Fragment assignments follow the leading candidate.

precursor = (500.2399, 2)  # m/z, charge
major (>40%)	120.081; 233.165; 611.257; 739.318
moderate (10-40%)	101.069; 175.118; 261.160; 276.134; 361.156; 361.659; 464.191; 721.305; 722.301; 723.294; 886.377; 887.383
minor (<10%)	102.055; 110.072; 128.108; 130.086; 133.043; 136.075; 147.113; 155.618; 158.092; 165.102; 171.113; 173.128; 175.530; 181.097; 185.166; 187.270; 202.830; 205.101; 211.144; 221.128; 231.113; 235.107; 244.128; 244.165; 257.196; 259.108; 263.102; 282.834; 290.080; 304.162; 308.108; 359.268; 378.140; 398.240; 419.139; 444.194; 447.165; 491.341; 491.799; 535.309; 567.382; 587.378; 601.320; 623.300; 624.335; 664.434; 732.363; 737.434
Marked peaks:
120.081  imm F
739.318  y5
233.165  a2
611.257  y4
722.301  y5-NH3
464.191  y3
175.118  y1
101.069  imm Q
261.160  b2
721.305  y5-H2O
361.156  y5-H2O^2+
276.134  internal-FQ
886.377  y6
304.162  y2
447.165  y3-NH3
290.080  internal-C[+57.0215]E
133.043  imm C(cam)
102.055  imm E
158.092  y1-NH3
308.108  internal-FC[+57.0215]
First choice: LFQFC[+57.0215]ER
Chance of being right: 99%
Formula: C45H66N12O12S
Precursor mass error: +0.9 ppm
Intensity explained: 72%
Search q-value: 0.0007
Protein's organism: Drosophila melanogaster
Precursor neutral mass: 998.465 Da
Stretches of unproven order: none

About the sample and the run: Material from Drosophila melanogaster was analysed. Sample conditions: strain: w1118; material: sperm from seminal vesicles; time: 7 days old; medium: cornmeal medium. The peptides come from proteins digested with trypsin. Instrument = Q Exactive.